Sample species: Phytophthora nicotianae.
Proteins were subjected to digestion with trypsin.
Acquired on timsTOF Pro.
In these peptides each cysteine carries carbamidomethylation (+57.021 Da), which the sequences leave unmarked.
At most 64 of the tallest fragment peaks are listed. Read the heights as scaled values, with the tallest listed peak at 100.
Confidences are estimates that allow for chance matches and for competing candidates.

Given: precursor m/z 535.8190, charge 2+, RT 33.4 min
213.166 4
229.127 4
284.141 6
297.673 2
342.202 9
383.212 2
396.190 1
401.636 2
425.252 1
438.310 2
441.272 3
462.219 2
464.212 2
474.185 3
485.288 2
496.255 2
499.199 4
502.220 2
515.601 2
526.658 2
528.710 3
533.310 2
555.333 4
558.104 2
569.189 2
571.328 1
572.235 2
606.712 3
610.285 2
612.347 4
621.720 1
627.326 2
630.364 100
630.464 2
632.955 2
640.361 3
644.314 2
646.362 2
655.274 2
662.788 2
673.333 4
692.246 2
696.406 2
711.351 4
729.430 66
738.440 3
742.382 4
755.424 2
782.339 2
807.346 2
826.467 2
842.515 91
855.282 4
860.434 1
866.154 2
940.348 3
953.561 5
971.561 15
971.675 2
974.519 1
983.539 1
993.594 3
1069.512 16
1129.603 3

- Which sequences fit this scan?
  {"VEIVPWLSK": "99%"}

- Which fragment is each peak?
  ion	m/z
internal PW	284.141
b_3	342.202
internal VPW	383.212
b_4	441.272
y_4	533.310
y_5-18	612.347
y_5	630.364
y_6	729.430
y_7	842.515
y_8-18	953.561
y_8	971.561

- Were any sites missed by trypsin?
  No missed sites.

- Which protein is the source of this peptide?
  Uncharacterized protein (L916_01296, W2JRZ4), residues 491 to 499; number of other genes with the same peptide: 3.

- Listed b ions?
  b3 and b4.